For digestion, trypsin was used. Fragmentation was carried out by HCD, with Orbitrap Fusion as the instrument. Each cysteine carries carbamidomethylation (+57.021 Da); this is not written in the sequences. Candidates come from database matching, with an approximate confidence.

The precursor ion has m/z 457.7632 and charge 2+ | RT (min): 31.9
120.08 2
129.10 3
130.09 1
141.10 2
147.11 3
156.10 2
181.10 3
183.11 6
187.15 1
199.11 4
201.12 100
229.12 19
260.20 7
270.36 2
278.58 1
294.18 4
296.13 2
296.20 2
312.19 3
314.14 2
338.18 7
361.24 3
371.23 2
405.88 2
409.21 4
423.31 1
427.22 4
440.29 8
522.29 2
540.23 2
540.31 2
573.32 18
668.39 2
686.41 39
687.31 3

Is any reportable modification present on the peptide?
No, none to report.

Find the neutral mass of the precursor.
913.512 Da, i.e. (m/z − 1.00728) × 2.

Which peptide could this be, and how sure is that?
DLLDPTLK
Reliability: 0.99
Other candidates: n/a

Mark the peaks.
129.10 is y_1-H2O, 130.09 is y_1-NH3, 147.11 is y_1, 181.10 is internal-PT-H2O, 199.11 is internal-PT, 201.12 is a_2, 229.12 is b_2, 260.20 is y_2, 294.18 is internal-PTL-H2O, 296.13 is internal-DPT-H2O, 312.19 is internal-PTL, 314.14 is internal-DPT, 361.24 is y_3, 427.22 is internal-LDPT, 440.29 is y_4-H2O, 573.32 is y_5, 668.39 is y_6-H2O, 686.41 is y_6

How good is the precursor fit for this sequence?
Theoretical m/z 457.7633; mass error -0.2 ppm.

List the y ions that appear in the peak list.
y1, y2, y3, y5 and y6.

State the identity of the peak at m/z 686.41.
m/z 686.41 is y_6: the last 6 residues (LDPTLK), charge 1+.

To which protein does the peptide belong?
Glutathione transport system permease protein GsiD (gsiD, A0A0D8FRQ0), residues 289 to 296.